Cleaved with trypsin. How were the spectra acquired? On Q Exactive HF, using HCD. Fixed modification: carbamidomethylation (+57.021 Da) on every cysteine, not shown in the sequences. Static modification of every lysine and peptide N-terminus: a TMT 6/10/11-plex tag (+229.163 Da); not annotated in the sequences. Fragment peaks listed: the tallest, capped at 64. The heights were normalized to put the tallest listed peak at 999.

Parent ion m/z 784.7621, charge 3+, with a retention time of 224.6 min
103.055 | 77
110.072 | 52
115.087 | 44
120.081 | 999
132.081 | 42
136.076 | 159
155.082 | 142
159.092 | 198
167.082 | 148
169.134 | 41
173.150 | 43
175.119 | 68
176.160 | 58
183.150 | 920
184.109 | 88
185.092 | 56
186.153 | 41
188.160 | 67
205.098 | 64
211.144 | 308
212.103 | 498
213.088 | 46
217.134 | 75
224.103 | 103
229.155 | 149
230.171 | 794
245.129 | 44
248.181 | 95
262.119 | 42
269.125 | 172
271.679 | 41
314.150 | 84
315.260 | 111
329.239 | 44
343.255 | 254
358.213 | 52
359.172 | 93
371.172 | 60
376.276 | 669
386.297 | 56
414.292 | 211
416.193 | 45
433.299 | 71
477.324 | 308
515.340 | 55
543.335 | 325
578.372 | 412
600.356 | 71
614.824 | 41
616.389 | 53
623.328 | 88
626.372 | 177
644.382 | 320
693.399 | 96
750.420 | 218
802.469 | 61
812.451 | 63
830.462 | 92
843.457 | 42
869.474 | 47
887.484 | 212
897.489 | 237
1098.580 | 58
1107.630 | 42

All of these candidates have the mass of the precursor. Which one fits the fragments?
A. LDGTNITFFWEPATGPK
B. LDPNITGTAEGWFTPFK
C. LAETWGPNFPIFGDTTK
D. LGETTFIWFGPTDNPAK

Choice C, LAETWGPNFPIFGDTTK.

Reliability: firm
Annotation:
120.081,immonium F
155.082,internal-GP
159.092,immonium W
183.150,internal-PI-28
184.109,internal-PN-28
205.098,internal-FG
211.144,internal-PI
212.103,internal-PN
217.134,internal-FP-28
230.171,cleaved tag
245.129,internal-FP
262.119,internal-NF
269.125,internal-GPN
315.260,a1
343.255,b1
358.213,internal-FPI
359.172,internal-PNF
376.276,y1
386.297,a2
414.292,b2
416.193,internal-GPNF
477.324,y2
515.340,a3
543.335,b3
578.372,y3
616.389,a4
626.372,b4-18
644.382,b4
693.399,y4
750.420,y5
802.469,a5
812.451,b5-18
830.462,b5
869.474,b6-18
887.484,b6
897.489,y6
1098.580,b8
1107.630,y8